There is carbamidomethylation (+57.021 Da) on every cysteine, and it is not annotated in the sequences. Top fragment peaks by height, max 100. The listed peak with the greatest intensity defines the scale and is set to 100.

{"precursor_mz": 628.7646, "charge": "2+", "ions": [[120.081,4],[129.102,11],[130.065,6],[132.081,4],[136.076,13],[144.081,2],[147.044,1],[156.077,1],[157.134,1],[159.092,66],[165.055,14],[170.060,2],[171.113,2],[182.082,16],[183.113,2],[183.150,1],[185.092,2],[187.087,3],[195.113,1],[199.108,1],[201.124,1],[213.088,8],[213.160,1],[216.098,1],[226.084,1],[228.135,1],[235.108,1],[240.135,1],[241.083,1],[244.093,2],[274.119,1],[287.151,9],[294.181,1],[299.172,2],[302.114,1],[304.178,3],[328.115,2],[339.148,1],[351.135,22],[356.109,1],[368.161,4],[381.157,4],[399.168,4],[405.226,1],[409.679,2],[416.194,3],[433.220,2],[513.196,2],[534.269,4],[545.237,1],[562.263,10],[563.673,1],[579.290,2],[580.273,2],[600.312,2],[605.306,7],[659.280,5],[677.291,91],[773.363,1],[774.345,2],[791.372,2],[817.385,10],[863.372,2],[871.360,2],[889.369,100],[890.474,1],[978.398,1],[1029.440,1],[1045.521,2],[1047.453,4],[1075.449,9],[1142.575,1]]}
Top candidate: FREEDPDWY (near certain, 99%)
Mods: none
Elemental formula: C58H73N13O19
Monoisotopic mass: 1255.5146 Da
Matched intensity: 73%
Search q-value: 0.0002
Protein: Complex I-B14.7 (nduf-11, Q17512)
Observed mass: 1255.515 Da
Cleavage: one end was not made by the enzyme
Residues the ladder does not order: F1-R2
Ions assigned: immonium F = 120.08; immonium Y = 136.08; immonium W = 159.09; y1 = 182.08; int. DP-CO = 185.09; int. DP = 213.09; int. DW-CO = 274.12; b2-NH3 = 287.15; int. DW = 302.11; b2 = 304.18; int. DPD = 328.12; b5++ = 339.15; y2 = 368.16; int. PDW = 399.17; a3 = 405.23; b3-NH3 = 416.19; b3 = 433.22; a4 = 534.27; b4-NH3 = 545.24; b4 = 562.26; b5-H2O = 659.28; b5 = 677.29; b6 = 774.35; b7-H2O = 871.36; b7 = 889.37; a8 = 1047.45; b8 = 1075.45

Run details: Organism: Caenorhabditis elegans. Sample details: strain: syp-4::ha(ie29); gfp::cosa-1(meIs8); genotype: HA-tagged SYP-4, GFP-tagged COSA-1; material: meiotic nuclei from germline; time: young adult (48 hours after L1); medium: peptone-enriched nematode growth medium with E. coli OP50; treatment: bait: anti-HA antibody (SYP-4::HA); extract: anti-HA immunoprecipitation, in-gel digestion. Digestion enzyme: chymotrypsin.